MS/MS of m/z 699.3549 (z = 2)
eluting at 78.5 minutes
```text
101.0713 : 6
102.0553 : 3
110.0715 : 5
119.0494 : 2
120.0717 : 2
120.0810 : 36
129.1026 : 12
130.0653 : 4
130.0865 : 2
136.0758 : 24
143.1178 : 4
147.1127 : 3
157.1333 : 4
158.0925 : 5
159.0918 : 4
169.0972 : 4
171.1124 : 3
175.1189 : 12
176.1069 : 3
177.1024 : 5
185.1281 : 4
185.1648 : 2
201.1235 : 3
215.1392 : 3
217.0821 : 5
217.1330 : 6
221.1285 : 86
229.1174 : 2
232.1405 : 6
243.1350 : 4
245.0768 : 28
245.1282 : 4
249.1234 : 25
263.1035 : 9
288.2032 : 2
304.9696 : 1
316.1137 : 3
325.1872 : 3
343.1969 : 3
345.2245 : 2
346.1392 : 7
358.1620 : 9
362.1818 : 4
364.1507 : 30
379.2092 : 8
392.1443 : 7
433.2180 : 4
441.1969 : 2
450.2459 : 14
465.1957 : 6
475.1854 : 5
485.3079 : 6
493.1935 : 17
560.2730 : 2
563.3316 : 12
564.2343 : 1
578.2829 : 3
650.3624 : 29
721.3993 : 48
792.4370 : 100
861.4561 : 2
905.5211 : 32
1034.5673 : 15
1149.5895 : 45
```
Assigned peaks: y1+ (175.1189), y2+ (232.1405), y3+ (379.2092), y4+ (450.2459), y5+ (563.3316), y6+ (650.3624), y7+ (721.3993), y8+ (792.4370), y9+ (905.5211), y10+ (1034.5673), y11+ (1149.5895), b2+ (249.1234), b3+ (364.1507), b4+ (493.1935), y1-NH3+ (158.0925), y3-NH3+ (362.1818), y4-NH3+ (433.2180), b3-H2O+ (346.1392), b4-H2O+ (475.1854), a2+ (221.1285), a4+ (465.1957), internal IA-CO (157.1333), internal IA (185.1281), internal SI (201.1235), internal EI-CO (215.1392), internal DE-CO (217.0821), internal EI (243.1350), internal DE (245.0768), internal FD (263.1035), internal IAAS (343.1969), internal DEI (358.1620), internal FDE (392.1443), E immonium (102.0553), F immonium (120.0810)
Hits:
1) TFDEIAASIAFGR 0.99
Chemical formula: C63H96N16O20; Calculated mass: 1396.6987 Da; Intensity explained: 84%; Bond coverage: 11 of 12; From protein: Major facilitator superfamily (MFS) profile domain-containing protein (DPMN_092020, A0A9D4R0J4); Location: 529-541; Observed mass: 1396.695 Da; Residues the ladder does not order: T1-F2

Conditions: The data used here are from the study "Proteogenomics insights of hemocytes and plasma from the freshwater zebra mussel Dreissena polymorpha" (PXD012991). The sample was taken from Dreissena polymorpha. The peptides result from digestion with trypsin. Mass spectrometer used: Q Exactive.